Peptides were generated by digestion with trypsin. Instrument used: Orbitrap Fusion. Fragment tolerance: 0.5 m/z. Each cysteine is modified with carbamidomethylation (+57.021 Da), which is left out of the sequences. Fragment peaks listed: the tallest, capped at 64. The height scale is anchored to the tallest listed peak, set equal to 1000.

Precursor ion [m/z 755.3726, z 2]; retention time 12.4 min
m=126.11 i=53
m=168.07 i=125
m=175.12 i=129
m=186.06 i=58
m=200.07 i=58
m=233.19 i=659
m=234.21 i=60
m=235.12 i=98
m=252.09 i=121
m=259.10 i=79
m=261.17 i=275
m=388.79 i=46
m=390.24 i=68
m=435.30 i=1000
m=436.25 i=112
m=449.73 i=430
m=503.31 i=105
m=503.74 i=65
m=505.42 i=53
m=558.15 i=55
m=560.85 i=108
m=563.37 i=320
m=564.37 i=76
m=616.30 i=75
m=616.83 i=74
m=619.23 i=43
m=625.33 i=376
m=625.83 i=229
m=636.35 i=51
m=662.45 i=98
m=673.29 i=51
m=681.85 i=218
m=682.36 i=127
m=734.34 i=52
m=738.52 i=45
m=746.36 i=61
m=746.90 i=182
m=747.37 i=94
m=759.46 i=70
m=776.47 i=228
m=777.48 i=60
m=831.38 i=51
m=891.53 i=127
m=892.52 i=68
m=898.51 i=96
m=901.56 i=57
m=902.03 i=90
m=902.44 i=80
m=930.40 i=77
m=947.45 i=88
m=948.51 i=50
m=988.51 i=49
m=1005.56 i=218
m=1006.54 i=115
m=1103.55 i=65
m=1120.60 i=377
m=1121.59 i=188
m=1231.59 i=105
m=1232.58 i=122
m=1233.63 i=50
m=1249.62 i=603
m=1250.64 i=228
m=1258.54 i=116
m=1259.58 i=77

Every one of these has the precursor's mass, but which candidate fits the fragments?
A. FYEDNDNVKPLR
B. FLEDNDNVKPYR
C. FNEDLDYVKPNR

The answer is B, FLEDNDNVKPYR.

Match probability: 99%
Assigned peaks:
175.12 → y1+ +R
435.30 → y3+ +PY
563.37 → y4+ +K
662.45 → y5+ +V
776.47 → y6+ +N
388.79 → y6++
891.53 → y7+ +D
1005.56 → y8+ +N
503.31 → y8++
1120.60 → y9+ +D
560.85 → y9++
1249.62 → y10+ +E
625.33 → y10++
681.85 → y11++ +L
261.17 → b2+ +FL
390.24 → b3+ +E
505.42 → b4+ +D
619.23 → b5+ +N
734.34 → b6+ +D
947.45 → b8+ +NV
759.46 → y6-NH3+
988.51 → y8-NH3+
1103.55 → y9-NH3+
1231.59 → y10-H2O+
1232.58 → y10-NH3+
616.30 → y10-H2O++
831.38 → b7-NH3+
930.40 → b8-NH3+
233.19 → a2+
746.36 → precursor-H2O++
436.25 → y3+ 13C
564.37 → y4+ 13C
777.48 → y6+ 13C
892.52 → y7+ 13C
948.51 → b8+ 13C
1006.54 → y8+ 13C
1121.59 → y9+ 13C
1233.63 → y10-NH3+ 13C
1250.64 → y10+ 13C